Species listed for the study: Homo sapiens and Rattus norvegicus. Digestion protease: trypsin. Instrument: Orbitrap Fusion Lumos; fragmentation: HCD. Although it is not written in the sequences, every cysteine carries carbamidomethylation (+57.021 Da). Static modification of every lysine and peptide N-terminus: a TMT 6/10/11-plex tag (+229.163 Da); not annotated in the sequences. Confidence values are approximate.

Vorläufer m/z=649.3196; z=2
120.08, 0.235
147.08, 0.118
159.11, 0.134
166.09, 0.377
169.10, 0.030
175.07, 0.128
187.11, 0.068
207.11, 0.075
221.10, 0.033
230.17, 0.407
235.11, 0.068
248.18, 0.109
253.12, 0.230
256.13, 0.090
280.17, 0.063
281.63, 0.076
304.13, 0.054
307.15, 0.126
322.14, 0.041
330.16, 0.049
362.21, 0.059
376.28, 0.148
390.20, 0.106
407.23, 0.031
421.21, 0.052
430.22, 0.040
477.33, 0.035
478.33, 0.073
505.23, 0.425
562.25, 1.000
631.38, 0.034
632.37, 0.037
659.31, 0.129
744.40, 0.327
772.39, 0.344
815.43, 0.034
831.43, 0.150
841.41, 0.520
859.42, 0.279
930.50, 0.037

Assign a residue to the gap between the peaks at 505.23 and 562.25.
The distance between the peaks is 57.02, which fits the residue mass of glycine (G), 57.02.

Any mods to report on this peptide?
None to report.

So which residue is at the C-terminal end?
F (phenylalanine).

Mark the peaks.
166.09,y1
253.12,y2
390.20,b1
505.23,b2
562.25,b3
659.31,b4
772.39,b5
859.42,b6
235.11,y2-H2O
322.14,y3-H2O
421.21,y4-H2O
841.41,b6-H2O
362.21,a1
744.40,a5
831.43,a6
147.08,int. SS-CO
159.11,int. SV-CO
169.10,int. SV-H2O
175.07,int. SS
187.11,int. SV
120.08,immonium F
230.17,whole tag

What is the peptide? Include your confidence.
CDGPLSVSSF
Posterior probability: 99%

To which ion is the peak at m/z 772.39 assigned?
Identity of m/z 772.39: b5 - the first 5 residues (CDGPL), charge 1+.

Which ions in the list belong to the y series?
y1 and y2.